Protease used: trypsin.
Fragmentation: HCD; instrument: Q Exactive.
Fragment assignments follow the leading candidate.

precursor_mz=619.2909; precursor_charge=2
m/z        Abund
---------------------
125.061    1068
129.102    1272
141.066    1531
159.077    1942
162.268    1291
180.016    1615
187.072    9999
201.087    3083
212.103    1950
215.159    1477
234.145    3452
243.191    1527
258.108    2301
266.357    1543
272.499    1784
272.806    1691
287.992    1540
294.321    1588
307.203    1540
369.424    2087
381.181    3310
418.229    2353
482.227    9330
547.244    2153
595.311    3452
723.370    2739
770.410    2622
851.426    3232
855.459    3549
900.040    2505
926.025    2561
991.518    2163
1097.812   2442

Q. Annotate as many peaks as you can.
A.
y2 +SK: 234.15
y3 +M[Oxidation]: 381.18
y4 +T: 482.23
y5 +I: 595.31
y6 +Q: 723.37
y7 +Q: 851.43
b2 +AD: 187.07
b3 +A: 258.11
y1-H2O: 129.10
y4-CH4SO: 418.23
a2: 159.08
AE internal: 201.09

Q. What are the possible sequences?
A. ADAEQQITM[Oxidation]SK - 0.99

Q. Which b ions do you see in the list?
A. b2 and b3.

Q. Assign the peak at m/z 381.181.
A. The identity of the m/z 381.181 peak is y3: the last 3 residues (MSK), charge 1+.

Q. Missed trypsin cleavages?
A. Missed sites: 0.

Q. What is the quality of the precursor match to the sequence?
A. The calculated m/z is 619.2901, so the error is +1.3 ppm.